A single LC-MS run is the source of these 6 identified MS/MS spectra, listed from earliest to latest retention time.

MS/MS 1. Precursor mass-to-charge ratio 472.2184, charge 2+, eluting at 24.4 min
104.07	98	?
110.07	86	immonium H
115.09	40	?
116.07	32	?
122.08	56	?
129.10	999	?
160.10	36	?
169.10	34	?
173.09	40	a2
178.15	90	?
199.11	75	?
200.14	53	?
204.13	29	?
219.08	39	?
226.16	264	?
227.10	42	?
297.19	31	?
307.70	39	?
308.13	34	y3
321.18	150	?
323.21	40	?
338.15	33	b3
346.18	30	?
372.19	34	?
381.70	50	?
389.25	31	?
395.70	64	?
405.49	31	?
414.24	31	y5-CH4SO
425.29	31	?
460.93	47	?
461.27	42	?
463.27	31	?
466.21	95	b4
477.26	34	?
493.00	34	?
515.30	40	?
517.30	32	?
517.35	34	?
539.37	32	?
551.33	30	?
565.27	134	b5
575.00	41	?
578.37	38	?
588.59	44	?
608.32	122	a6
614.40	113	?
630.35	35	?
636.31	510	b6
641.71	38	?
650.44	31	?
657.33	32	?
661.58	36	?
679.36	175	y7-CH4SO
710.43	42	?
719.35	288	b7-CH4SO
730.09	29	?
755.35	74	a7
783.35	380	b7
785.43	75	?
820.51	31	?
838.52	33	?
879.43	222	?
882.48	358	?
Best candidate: AEHQVAM[Oxidation]AA (98%)

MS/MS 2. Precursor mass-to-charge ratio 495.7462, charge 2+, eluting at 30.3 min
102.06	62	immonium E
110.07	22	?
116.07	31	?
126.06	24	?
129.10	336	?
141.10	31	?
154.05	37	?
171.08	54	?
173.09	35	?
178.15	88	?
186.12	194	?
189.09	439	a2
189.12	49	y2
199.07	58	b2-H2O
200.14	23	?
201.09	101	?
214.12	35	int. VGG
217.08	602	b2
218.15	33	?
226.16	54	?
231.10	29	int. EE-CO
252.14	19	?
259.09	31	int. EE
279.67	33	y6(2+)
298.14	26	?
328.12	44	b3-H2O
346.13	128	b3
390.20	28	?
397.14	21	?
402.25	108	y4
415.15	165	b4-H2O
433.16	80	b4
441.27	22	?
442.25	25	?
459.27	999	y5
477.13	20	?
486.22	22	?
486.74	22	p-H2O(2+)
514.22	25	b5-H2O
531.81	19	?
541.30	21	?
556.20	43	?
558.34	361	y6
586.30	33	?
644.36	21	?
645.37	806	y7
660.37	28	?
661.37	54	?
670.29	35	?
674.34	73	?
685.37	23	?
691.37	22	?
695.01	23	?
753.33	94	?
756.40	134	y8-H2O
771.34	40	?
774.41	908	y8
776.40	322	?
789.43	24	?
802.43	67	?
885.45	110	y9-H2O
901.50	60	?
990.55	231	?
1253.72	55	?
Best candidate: SEESVGGRVA (99%)

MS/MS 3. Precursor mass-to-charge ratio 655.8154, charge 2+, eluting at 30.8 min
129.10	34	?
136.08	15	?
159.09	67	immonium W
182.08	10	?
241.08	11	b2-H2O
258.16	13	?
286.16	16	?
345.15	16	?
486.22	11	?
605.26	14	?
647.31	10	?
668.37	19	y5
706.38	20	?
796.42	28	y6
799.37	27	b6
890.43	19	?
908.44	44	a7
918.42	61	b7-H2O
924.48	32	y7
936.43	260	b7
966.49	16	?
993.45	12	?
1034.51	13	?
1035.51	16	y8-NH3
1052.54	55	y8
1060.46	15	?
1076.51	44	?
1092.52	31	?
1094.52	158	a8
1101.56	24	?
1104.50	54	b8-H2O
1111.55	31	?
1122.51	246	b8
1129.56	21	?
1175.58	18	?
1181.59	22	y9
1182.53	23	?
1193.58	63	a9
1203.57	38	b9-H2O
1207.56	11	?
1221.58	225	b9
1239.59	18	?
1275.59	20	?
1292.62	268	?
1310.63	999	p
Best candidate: EEQQQRHWVA (99%)

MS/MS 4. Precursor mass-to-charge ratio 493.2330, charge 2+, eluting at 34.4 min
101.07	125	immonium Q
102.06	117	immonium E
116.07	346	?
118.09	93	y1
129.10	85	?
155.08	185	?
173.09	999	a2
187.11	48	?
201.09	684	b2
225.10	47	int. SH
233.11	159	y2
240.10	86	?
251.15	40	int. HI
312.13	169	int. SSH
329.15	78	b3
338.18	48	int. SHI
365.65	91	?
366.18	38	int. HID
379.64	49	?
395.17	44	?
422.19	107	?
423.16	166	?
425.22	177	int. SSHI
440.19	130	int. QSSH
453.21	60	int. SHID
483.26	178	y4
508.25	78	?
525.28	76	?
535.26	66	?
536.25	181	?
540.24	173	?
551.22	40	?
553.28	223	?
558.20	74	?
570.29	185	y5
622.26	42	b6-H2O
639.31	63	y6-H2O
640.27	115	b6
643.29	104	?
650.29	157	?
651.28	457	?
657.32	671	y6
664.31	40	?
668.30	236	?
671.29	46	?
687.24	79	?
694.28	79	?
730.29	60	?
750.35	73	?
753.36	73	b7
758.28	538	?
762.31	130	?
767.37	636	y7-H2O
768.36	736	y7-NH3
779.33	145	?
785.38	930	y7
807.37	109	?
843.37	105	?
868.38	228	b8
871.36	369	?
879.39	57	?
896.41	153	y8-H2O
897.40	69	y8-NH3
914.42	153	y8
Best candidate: AEQSSHIDV (99%)

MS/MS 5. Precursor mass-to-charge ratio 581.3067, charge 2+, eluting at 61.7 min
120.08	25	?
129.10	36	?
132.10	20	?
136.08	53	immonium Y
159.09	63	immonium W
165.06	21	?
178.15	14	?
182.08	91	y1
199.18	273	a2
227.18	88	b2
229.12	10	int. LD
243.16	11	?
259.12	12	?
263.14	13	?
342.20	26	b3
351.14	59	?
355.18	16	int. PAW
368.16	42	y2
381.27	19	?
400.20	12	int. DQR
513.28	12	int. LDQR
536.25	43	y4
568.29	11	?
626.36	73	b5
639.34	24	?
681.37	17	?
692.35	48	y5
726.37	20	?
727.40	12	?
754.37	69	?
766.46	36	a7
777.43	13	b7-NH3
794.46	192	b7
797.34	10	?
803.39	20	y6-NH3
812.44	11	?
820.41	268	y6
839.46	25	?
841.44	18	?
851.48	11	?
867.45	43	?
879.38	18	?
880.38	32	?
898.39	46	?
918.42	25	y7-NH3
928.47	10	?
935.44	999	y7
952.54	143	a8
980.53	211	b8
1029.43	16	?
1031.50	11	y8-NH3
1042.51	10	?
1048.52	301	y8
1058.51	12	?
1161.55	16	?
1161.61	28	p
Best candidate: LLDQRPAWY (99%)

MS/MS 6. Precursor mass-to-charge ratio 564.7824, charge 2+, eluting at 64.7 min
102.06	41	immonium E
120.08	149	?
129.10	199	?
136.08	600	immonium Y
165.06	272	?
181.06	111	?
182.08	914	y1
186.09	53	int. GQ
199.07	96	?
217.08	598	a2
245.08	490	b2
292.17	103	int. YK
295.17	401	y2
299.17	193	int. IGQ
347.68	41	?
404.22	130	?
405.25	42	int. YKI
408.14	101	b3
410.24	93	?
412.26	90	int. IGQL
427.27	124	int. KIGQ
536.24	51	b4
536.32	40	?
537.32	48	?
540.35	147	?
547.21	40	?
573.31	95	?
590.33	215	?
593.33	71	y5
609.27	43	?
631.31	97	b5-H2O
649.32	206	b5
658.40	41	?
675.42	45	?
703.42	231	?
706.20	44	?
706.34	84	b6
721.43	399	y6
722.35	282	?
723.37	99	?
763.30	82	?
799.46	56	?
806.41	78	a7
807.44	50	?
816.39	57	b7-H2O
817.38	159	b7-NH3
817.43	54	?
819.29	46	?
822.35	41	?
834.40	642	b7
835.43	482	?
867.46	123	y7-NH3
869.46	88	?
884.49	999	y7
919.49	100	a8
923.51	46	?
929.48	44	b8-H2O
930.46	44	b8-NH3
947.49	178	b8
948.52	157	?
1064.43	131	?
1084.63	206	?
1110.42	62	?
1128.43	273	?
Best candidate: DEYKIGQLY (99%)

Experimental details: Taxonomy: Homo sapiens. Peptides analyzed as is, no protease digest. Spectra were acquired on Orbitrap Fusion Lumos.